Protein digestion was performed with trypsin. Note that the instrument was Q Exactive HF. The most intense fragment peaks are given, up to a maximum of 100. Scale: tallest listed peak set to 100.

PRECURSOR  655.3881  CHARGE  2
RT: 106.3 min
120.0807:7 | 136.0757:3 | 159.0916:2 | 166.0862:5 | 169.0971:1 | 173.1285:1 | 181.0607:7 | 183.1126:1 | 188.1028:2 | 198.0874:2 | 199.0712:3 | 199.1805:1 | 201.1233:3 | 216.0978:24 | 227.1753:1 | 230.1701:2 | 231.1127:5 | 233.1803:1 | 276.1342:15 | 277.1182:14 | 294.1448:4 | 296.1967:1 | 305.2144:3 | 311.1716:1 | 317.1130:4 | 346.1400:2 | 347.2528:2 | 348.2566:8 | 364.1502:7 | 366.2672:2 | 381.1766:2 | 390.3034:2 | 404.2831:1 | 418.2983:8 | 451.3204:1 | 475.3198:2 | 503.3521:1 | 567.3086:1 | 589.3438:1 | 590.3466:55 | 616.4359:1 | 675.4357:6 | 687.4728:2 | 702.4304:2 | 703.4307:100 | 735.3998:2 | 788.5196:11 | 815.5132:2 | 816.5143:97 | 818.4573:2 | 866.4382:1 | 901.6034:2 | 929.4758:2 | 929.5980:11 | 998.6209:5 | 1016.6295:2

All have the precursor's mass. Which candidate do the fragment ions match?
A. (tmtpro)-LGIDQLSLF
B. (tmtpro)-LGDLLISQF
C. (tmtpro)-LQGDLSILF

(tmtpro)-LGDLLISQF, listed as B. How many b and y ions match? 4 for A, 10 for B and 2 for C.

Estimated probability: 99%
What each peak is:
  703.4307 b4
  816.5143 b5
  590.3466 b3
  216.0978 int. SQ
  276.1342 y2-H2O
  277.1182 y2-NH3
  929.5980 b6
  788.5196 a5
  418.2983 b1
  120.0807 imm. F
  364.1502 y3-NH3
  675.4357 a4
  166.0862 y1
  998.6209 b7-H2O
  294.1448 y2
  201.1233 int. IS
  305.2144 intact tag
  381.1766 y3
  1016.6295 b7
  390.3034 a1
  475.3198 b2
  901.6034 a6
  188.1028 int. SQ-CO
  198.0874 int. SQ-H2O
  173.1285 int. IS-CO
  183.1126 int. IS-H2O
  199.1805 int. LL-CO
  227.1753 int. LL